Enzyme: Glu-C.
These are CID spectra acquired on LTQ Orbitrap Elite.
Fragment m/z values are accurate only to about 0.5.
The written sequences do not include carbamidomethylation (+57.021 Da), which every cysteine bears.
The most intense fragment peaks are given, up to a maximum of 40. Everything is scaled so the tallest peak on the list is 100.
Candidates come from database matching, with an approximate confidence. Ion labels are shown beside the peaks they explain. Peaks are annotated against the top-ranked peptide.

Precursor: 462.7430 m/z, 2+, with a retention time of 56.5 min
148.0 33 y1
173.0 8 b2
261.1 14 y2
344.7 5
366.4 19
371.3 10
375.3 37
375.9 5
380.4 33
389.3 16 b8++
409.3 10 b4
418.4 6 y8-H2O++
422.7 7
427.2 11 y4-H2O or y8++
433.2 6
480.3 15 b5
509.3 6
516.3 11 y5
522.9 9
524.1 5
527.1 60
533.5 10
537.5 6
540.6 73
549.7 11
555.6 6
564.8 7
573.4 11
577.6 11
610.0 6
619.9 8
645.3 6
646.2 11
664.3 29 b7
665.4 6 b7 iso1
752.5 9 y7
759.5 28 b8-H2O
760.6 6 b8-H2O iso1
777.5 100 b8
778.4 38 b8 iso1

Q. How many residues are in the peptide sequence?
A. 9 amino acid residues.

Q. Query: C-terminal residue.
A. It is glutamate (E).

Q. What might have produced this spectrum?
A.
* ATVHAPSLE | near certain

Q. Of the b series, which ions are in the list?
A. b2, b4, b5, b7 and b8.

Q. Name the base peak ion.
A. m/z 777.5 is b8: the first 8 residues (ATVHAPSL), charge 1+.

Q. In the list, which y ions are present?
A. y1, y2, y5 and y7.